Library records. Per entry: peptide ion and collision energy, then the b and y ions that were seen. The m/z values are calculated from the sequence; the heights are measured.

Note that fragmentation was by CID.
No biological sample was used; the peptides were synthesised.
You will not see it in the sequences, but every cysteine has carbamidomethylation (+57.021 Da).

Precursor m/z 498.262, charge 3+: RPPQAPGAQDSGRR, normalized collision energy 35
[175.119, 17%] y1
[238.140, 100%] y4^2
[254.161, 6%] b2
[275.658, 2%] b5^2
[295.654, 5%] y5^2
[324.185, 3%] b6^2
[351.214, 5%] b3
[352.696, 5%] b7^2
[359.683, 6%] y6^2
[388.242, 12%] y3
[395.202, 5%] y7^2
[423.712, 3%] y8^2
[452.243, 5%] b9^2
[472.239, 15%] y9^2
[475.274, 15%] y4
[479.272, 33%] b4
[507.757, 3%] y10^2
[550.310, 35%] b5
[571.787, 9%] y11^2
[590.300, 9%] y5
[620.313, 24%] y12^2
[659.834, 52%] b13^2
[668.839, 83%] y13^2
[704.384, 11%] b7
[718.359, 3%] y6
[775.421, 15%] b8
[903.480, 3%] b9
[1018.506, 38%] b10
[1162.560, 5%] b12

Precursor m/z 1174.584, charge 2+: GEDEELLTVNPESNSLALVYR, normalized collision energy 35
[338.182, 4%] y2
[437.251, 10%] y3
[550.335, 7%] y4
[621.372, 8%] y5
[673.268, 3%] b6
[734.456, 3%] y6
[781.912, 2%] y14^2
[786.352, 8%] b7
[821.488, 6%] y7
[838.454, 3%] y15^2
[887.399, 6%] b8
[894.996, 2%] y16^2
[935.531, 5%] y8
[959.518, 2%] y17^2
[986.468, 9%] b9
[1022.563, 6%] y9
[1024.039, 5%] y18^2
[1081.552, 2%] y19^2
[1100.511, 8%] b10
[1151.605, 3%] y10
[1248.658, 57%] y11
[1362.701, 100%] y12
[1461.770, 14%] y13
[1527.681, 1%] b14
[1562.817, 27%] y14
[1675.901, 6%] y15
[1727.797, 2%] b16
[1788.985, 1%] y16
[1798.834, 3%] b17
[1911.918, 4%] b18

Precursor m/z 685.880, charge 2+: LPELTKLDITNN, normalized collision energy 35
[211.144, 2%] b2
[247.104, 6%] y2
[340.187, 16%] b3
[341.710, 2%] b6^2
[348.151, 17%] y3
[398.252, 2%] b7^2
[409.224, 2%] y7^2
[453.271, 10%] b4
[461.235, 7%] y4
[512.308, 5%] b9^2
[516.290, 2%] y9^2
[554.318, 24%] b5
[562.832, 6%] b10^2
[576.262, 8%] y5
[580.812, 5%] y10^2
[619.853, 30%] b11^2
[629.338, 100%] y11^2
[795.497, 14%] b7
[817.441, 16%] y7
[910.524, 22%] b8
[918.489, 32%] y8
[1023.608, 52%] b9
[1031.573, 17%] y9
[1124.656, 24%] b10
[1160.616, 15%] y10
[1238.699, 4%] b11
[1257.668, 2%] y11